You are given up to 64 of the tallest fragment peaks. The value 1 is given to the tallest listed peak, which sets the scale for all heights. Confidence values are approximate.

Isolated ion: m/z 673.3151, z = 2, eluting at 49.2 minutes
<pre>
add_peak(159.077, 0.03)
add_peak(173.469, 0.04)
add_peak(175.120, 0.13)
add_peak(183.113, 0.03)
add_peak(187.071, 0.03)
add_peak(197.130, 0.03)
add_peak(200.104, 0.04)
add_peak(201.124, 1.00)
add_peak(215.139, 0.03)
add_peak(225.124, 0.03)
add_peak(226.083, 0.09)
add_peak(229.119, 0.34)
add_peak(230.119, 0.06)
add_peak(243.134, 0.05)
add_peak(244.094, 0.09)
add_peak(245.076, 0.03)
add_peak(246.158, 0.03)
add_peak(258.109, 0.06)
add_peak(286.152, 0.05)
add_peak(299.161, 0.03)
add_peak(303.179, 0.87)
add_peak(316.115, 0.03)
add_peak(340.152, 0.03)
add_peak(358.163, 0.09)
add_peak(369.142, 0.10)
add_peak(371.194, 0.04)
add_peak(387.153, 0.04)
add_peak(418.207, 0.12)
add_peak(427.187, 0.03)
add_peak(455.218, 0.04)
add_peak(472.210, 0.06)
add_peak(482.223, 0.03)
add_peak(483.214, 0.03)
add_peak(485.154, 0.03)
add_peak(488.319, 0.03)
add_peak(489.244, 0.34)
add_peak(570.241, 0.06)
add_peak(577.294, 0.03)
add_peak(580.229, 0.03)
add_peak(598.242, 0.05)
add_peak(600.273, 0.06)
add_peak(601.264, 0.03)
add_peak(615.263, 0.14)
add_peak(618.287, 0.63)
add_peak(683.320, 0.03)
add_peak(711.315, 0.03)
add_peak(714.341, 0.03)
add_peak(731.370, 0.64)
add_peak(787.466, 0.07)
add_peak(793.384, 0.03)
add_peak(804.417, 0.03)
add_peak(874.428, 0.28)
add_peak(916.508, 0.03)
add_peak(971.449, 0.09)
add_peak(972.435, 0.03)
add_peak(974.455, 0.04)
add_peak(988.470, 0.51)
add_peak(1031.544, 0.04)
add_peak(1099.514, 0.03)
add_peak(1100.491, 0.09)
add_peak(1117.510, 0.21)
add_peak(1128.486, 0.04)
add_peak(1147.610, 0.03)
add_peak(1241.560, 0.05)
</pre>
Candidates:
1. DLENE(me)LEADQR | 90%
Elemental formula: C54H88N16O24
Precursor error: -0.1 ppm
Explained intensity: 86%
Cleavages seen: 9 of 10
From protein: Paramyosin (MEDL_24660, A0A8S3RM96)
Taxon: Mytilus edulis
Observed mass: 1344.616 Da
Peak identities:
<pre>
add_peak(159.077, 0.03) int AD-CO
add_peak(173.469, 0.04) ?
add_peak(175.120, 0.13) y1
add_peak(183.113, 0.03) ?
add_peak(187.071, 0.03) int AD
add_peak(197.130, 0.03) ?
add_peak(200.104, 0.04) ?
add_peak(201.124, 1.00) a2
add_peak(215.139, 0.03) int LE-CO
add_peak(225.124, 0.03) int LE-H2O
add_peak(226.083, 0.09) int EN-H2O
add_peak(229.119, 0.34) b2
add_peak(230.119, 0.06) ?
add_peak(243.134, 0.05) int LE
add_peak(244.094, 0.09) int EN
add_peak(245.076, 0.03) ?
add_peak(246.158, 0.03) ?
add_peak(258.109, 0.06) int NE(me)
add_peak(286.152, 0.05) y2-NH3
add_peak(299.161, 0.03) ?
add_peak(303.179, 0.87) y2
add_peak(316.115, 0.03) int EAD
add_peak(340.152, 0.03) b3-H2O
add_peak(358.163, 0.09) b3
add_peak(369.142, 0.10) int ENE(me)-H2O
add_peak(371.194, 0.04) int NE(me)L
add_peak(387.153, 0.04) int ENE(me)
add_peak(418.207, 0.12) y3
add_peak(427.187, 0.03) ?
add_peak(455.218, 0.04) ?
add_peak(472.210, 0.06) b4
add_peak(482.223, 0.03) ?
add_peak(483.214, 0.03) ?
add_peak(485.154, 0.03) ?
add_peak(488.319, 0.03) ?
add_peak(489.244, 0.34) y4
add_peak(570.241, 0.06) ?
add_peak(577.294, 0.03) ?
add_peak(580.229, 0.03) ?
add_peak(598.242, 0.05) b5-NH3
add_peak(600.273, 0.06) y5-H2O
add_peak(601.264, 0.03) y5-NH3
add_peak(615.263, 0.14) b5
add_peak(618.287, 0.63) y5
add_peak(683.320, 0.03) ?
add_peak(711.315, 0.03) ?
add_peak(714.341, 0.03) y6-NH3
add_peak(731.370, 0.64) y6
add_peak(787.466, 0.07) ?
add_peak(793.384, 0.03) ?
add_peak(804.417, 0.03) ?
add_peak(874.428, 0.28) y7
add_peak(916.508, 0.03) ?
add_peak(971.449, 0.09) y8-NH3
add_peak(972.435, 0.03) ?
add_peak(974.455, 0.04) ?
add_peak(988.470, 0.51) y8
add_peak(1031.544, 0.04) ?
add_peak(1099.514, 0.03) y9-H2O
add_peak(1100.491, 0.09) y9-NH3
add_peak(1117.510, 0.21) y9
add_peak(1128.486, 0.04) ?
add_peak(1147.610, 0.03) ?
add_peak(1241.560, 0.05) ?
</pre>

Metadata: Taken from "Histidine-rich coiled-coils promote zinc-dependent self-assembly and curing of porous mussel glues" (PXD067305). The sample was prepared from Mytilus edulis. The study examines a histidine-rich mussel foot protein (mefp-12) and its role in zinc-dependent assembly and curing of mussel adhesive plaques. Gel bands of mussel glue proteins were analysed by proteomics to identify proteins. Enzymatic digestion was performed using trypsin. Measurements were performed with Orbitrap Fusion as the instrument.